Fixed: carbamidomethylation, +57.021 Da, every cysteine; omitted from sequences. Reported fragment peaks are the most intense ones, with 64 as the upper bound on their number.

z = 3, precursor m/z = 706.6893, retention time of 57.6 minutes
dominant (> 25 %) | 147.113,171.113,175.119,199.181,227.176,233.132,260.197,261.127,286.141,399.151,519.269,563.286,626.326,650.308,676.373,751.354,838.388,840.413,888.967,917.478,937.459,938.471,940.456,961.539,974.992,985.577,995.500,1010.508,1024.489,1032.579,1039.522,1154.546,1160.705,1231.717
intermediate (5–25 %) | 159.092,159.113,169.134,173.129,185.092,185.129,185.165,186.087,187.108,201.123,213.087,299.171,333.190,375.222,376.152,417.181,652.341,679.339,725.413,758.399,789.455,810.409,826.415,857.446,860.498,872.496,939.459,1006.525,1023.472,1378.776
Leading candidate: LLVDPGEDVGVSVSTMWASR
Estimated confidence: very high, 99%
Modified residues: none
Molecular formula: C92H148N24O31S
Mass error: -0.1 ppm
Share of listed intensity explained: 29%
Protein match: Uncharacterized protein (FRAAL1240, Q0RRB9)
Position in protein: 328-347
Ions assigned: 838.388: y7; 175.119: y1; 199.181: a2; 1024.489: y9; 227.176: b2; 399.151: int(DPGE); 519.269: y4; 995.500: b10; 751.354: y6; 938.471: y8 iso1; 650.308: y5; 937.459: y8; 333.190: y3; 159.092: imm W

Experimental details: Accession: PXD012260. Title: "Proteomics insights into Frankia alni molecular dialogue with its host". organism=Frankia alni ACN14a. The digestion used trypsin. These spectra were measured on Q Exactive.